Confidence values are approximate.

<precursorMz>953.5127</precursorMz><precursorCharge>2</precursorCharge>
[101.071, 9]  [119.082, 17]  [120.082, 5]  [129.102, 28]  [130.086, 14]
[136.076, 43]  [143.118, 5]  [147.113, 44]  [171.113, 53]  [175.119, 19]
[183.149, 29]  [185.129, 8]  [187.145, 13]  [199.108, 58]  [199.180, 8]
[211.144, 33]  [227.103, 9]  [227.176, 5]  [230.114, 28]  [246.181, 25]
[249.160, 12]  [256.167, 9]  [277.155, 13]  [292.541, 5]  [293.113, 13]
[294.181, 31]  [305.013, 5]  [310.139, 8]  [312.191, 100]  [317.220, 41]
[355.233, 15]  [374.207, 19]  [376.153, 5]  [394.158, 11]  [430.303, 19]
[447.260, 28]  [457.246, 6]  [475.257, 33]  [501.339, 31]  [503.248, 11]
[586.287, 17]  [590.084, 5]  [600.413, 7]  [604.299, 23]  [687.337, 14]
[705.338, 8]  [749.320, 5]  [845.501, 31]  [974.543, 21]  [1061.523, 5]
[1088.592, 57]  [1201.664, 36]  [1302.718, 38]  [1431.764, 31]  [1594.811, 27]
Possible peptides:
  TPLYETLNESSAVALAVK (99%)
Modifications: none | Formula: C85H140N20O29 | Monoisotopic mass: 1905.0095 Da | Share of listed intensity explained: 88% | Bonds covered: 14 of 17 | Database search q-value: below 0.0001 | Observed mass: 1905.011 Da | Stretches of unproven order: T1-P2, S10-A12
Ion assignments: {"129.10": "y1-H2O", "130.09": "y1-NH3", "136.08": "immonium Y", "147.11": "y1", "171.11": "a2", "183.15": "internal-PL-CO", "185.13": "internal-AL", "199.11": "b2", "211.14": "internal-PL", "246.18": "y2", "249.16": "internal-LY-CO", "256.17": "internal-ALA", "277.16": "internal-LY", "293.11": "internal-YE", "294.18": "b3-H2O", "312.19": "b3", "317.22": "y3", "355.23": "internal-AVAL", "374.21": "internal-PLY", "376.15": "internal-YET-H2O", "394.16": "internal-YET", "430.30": "y4", "447.26": "a4", "457.25": "b4-H2O", "475.26": "b4", "501.34": "y5", "503.25": "internal-PLYE", "586.29": "b5-H2O", "600.41": "y6", "604.30": "b5", "687.34": "b6-H2O", "705.34": "b6", "845.50": "y9", "974.54": "y10", "1061.52": "b9", "1088.59": "y11", "1201.66": "y12", "1302.72": "y13", "1431.76": "y14", "1594.81": "y15"}

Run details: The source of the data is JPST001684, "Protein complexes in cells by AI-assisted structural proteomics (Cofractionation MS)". Organism of origin: Bacillus subtilis subsp. subtilis str. 168. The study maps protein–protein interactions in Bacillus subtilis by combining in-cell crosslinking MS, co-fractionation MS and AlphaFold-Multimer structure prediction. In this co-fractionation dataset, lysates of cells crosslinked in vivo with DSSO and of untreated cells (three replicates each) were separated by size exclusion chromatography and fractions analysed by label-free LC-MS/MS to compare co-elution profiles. enzyme=trypsin. Analysis was carried out on Q Exactive.